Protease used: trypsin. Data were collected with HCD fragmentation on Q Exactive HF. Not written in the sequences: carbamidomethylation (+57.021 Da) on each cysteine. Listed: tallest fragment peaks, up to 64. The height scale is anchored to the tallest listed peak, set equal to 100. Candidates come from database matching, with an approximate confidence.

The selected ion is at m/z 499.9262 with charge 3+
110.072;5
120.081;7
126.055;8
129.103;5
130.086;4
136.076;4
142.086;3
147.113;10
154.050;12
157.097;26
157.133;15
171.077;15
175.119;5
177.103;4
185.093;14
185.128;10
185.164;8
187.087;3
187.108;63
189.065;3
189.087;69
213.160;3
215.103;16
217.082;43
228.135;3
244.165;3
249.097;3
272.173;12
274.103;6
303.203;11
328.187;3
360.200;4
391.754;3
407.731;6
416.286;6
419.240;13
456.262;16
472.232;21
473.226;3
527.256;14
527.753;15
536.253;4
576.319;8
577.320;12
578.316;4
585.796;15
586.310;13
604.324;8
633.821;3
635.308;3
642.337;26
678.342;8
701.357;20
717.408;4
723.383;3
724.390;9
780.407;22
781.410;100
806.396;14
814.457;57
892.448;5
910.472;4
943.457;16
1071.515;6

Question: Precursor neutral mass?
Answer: From (m/z − 1.00728) × 3 we get 1496.757 Da.

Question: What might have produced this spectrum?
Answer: DVIVQHQCVPFR (99%)

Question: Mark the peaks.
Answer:
187.108: a2
642.337: y10^2
472.232: y7^2
943.457: y7
215.103: b2
585.796: y9^2
527.753: y8-NH3^2
806.396: y6
419.240: y3
678.342: y5
120.081: F immonium
1071.515: y8
175.119: y1
110.072: H immonium
328.187: b3
633.821: y10-NH3^2
Probably mixed in: SEGFCLGVK, 2+, precursor 498.74. Ions: y1 147.113, b2 217.082, b3 274.103, y3 303.203, y4 416.286, y5 576.319, y6 723.383, y7 780.407